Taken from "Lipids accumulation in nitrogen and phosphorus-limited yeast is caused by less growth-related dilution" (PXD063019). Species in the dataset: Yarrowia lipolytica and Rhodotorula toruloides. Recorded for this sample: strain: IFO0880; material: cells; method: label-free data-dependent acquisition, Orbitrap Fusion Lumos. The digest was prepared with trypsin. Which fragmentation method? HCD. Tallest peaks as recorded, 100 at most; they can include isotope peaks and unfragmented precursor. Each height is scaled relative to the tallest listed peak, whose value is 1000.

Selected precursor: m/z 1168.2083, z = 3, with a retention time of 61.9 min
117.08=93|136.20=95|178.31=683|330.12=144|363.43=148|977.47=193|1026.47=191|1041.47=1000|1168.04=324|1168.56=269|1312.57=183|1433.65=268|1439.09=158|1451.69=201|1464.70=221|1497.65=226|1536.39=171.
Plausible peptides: {"EGSTTVPGWHGAASLPEGTAVNADGVPTYM[+15.9949]GASGNK": 0.60, "other": 0.40}
Labelled peaks: {"1041.47": "y10", "1312.57": "y13", "1497.65": "y15", "1026.47": "y21++", "1464.70": "y30++", "1451.69": "b15", "1433.65": "b15-H2O"}